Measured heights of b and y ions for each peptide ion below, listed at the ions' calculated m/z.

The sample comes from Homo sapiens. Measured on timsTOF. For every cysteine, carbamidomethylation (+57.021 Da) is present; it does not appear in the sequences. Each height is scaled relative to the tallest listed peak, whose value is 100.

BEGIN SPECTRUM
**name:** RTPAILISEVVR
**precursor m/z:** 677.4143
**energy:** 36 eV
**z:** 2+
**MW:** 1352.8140
274.187(63) (y2),
373.256(60) (y3),
426.246(38) (b4),
652.414(52) (b6),
702.414(74) (y6),
765.498(100) (b7),
815.499(69) (y7),
981.573(39) (b9),
1096.672(54) (y10),
1179.710(40) (b11),
1197.720(63) (y11)
END SPECTRUM

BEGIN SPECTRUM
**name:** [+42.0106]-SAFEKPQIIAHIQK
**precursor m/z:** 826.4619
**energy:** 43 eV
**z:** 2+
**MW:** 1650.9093
348.155(57) (b3),
477.198(46) (b4),
525.314(67) (y4),
596.352(65) (y5),
709.436(81) (y6),
830.404(64) (b7),
1047.631(82) (y9),
1127.609(100) (b10),
1264.668(26) (b11)
END SPECTRUM

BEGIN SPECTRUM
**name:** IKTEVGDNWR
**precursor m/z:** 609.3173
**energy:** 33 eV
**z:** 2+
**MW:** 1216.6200
242.186(55) (b2),
343.234(39) (b3),
472.277(39) (b4),
475.241(51) (y3),
571.345(67) (b5),
628.366(54) (b6),
647.290(78) (y5),
746.358(63) (y6),
875.401(16) (y7),
976.448(100) (y8),
1104.543(28) (y9)
END SPECTRUM

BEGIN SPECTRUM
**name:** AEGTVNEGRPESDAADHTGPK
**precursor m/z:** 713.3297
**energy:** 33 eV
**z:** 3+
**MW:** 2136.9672
201.087(59) (b2),
301.187(42) (y3),
359.156(13) (b4),
398.701(11) (y8++),
402.235(23) (y4),
456.215(73) (y9++),
458.225(39) (b5),
539.294(54) (y5),
564.252(47) (y11++),
572.267(37) (b6),
612.778(48) (y12++),
654.321(34) (y6),
701.310(59) (b7),
707.316(36) (b14++),
719.339(75) (y14++),
725.358(39) (y7),
783.861(55) (y15++),
796.395(39) (y8),
840.882(100) (y16++),
890.416(77) (y17++),
911.422(82) (y9),
940.940(55) (y18++),
969.451(80) (y19++),
998.454(19) (y10),
1033.972(37) (y20++)
END SPECTRUM

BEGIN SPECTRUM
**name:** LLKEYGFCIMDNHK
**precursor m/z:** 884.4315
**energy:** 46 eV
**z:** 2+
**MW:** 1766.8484
355.270(100) (b3),
398.215(92) (y3),
484.313(37) (b4),
513.242(74) (y4),
644.282(41) (y5),
647.376(49) (b5),
757.366(59) (y6),
851.466(56) (b7),
917.397(75) (y7),
1064.465(9) (y8),
1121.487(19) (y9),
1124.581(58) (b9),
1284.550(20) (y10)
END SPECTRUM

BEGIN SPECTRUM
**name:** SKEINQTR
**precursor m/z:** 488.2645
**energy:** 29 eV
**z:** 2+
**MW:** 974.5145
345.177(75) (b3),
458.261(74) (b4),
518.268(93) (y4),
631.352(100) (y5),
760.395(66) (y6),
801.410(75) (b7)
END SPECTRUM